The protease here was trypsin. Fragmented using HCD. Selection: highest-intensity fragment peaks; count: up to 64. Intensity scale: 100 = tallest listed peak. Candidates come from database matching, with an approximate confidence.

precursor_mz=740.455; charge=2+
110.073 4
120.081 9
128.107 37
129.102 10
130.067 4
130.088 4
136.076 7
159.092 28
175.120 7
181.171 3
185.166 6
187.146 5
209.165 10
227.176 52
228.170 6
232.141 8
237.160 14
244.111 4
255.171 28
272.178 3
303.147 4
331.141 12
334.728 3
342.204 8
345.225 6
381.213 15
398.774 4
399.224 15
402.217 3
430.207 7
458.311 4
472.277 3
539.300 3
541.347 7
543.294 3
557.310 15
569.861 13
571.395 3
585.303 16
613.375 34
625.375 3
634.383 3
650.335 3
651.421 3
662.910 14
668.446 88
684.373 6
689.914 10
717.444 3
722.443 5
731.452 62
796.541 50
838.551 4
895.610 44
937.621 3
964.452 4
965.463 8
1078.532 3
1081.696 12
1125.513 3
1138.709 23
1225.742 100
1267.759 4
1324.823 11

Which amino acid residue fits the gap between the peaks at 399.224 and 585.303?
Delta = 186.079; match: tryptophan (W) (residue mass 186.079).

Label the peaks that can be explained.
175.120 y(1) +R | 232.141 y(2) +G | 345.225 y(3) +I | 458.311 y(4) +I | 571.395 y(5) +I | 668.446 y(6) +P | 334.728 y(6)^2+ | 796.541 y(7) +K | 398.774 y(7)^2+ | 895.610 y(8) +V | 1081.696 y(9) +W | 541.347 y(9)^2+ | 1138.709 y(10) +G | 569.861 y(10)^2+ | 1225.742 y(11) +S | 613.375 y(11)^2+ | 1324.823 y(12) +V | 662.910 y(12)^2+ | 255.171 b(2) +[Acetyl]-LV | 342.204 b(3) +S | 399.224 b(4) +G | 585.303 b(5) +W | 684.373 b(6) +V | 651.421 y(6)-17 | 237.160 b(2)-18 | 381.213 b(4)-18 | 128.107 a(1) | 227.176 a(2) | 557.310 a(5) | 731.452 precursor-18^2+ | 228.170 internal VK | 244.111 internal GW | 331.141 internal SGW | 430.207 internal VSGW | 159.092 imm. W

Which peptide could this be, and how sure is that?
[Acetyl]-LVSGWVKPIIIGR
Posterior probability: 99%
Runners-up: n/a

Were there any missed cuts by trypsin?
None present.

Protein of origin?
Isocitrate dehydrogenase [NADP] cytoplasmic (IDH1, O75874), residues 120 to 132.

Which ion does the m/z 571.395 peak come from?
m/z 571.395 is y(5): the last 5 residues (IIIGR), charge 1+.